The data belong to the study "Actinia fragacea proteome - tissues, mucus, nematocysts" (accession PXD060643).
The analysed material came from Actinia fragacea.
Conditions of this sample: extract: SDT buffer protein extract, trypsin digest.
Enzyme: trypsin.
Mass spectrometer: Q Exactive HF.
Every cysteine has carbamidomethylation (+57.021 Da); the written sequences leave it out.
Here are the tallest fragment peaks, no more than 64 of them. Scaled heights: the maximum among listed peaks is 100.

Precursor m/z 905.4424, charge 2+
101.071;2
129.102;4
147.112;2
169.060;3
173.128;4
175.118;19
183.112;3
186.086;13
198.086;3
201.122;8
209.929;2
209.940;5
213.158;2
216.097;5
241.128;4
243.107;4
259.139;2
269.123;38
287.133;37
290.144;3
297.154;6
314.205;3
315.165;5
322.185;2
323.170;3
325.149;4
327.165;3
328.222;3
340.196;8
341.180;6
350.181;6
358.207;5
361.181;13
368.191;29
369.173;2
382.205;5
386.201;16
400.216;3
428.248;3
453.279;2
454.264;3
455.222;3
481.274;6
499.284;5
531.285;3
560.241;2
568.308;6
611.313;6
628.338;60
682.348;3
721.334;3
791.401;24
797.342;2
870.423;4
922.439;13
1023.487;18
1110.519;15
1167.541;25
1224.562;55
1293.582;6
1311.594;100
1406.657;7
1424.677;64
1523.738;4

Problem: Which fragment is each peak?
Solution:
y1 +R 175.118
y2 +D 290.144
y3 +A 361.181
y5 +GI 531.285
y6 +P 628.338
y7 +Y 791.401
y8 +M 922.439
y9 +T 1023.487
y10 +S 1110.519
y11 +G 1167.541
y12 +G 1224.562
y13 +S 1311.594
y14 +L 1424.677
y15 +V 1523.738
b2 +AN 186.086
b3 +T 287.133
b4 +V 386.201
b5 +L 499.284
y6-NH3 611.313
y13-H2O 1293.582
y14-H2O 1406.657
b2-NH3 169.060
b3-H2O 269.123
b4-H2O 368.191
b4-NH3 369.173
b5-H2O 481.274
b6-H2O 568.308
b8-H2O 682.348
b10-H2O 870.423
a3 259.139
a4 358.207
int(TV-CO) 173.128
int(TV-H2O) 183.112
int(NT-H2O) 198.086
int(TV) 201.122
int(VL) 213.158
int(NT) 216.097
int(NTV-H2O) 297.154
int(TVL) 314.205
int(NTV) 315.165
int(NTVL) 428.248

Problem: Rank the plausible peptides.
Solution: ANTVLSGGSTMYPGIADR
Estimated probability: 99%